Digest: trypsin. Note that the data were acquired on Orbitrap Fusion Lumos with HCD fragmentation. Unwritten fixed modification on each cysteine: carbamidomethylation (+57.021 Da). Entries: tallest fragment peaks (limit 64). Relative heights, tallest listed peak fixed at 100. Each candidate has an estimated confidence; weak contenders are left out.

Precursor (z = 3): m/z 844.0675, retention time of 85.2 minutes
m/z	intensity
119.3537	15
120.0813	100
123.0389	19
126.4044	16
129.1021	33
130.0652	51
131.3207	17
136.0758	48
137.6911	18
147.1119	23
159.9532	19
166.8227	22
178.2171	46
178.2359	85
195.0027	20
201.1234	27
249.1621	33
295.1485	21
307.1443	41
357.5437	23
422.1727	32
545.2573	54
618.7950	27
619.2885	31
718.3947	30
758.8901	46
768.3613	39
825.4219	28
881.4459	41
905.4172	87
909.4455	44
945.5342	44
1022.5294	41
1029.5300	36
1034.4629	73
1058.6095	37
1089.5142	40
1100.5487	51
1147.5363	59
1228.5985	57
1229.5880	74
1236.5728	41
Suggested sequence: EAGSEKDTSLAFFIENQLQDCK (prob. 0.90)
Theoretical neutral mass: 2529.1693 Da | Error: +4.5 ppm | Matched intensity: 36% | Precursor neutral mass: 2529.181 Da | Residues the ladder does not order: E1-A11, N16-Q19
Annotation:
| m/z | ion |
|---|---|
| 120.0813 | immonium F |
| 129.1021 | y1-H2O |
| 147.1119 | y1 |
| 307.1443 | y2 |
| 422.1727 | y3 |
| 545.2573 | b11++ |
| 618.7950 | b12++ |
| 905.4172 | y7 |
| 1034.4629 | y8 |
| 1089.5142 | b11 |
| 1147.5363 | y9 |
| 1236.5728 | b12 |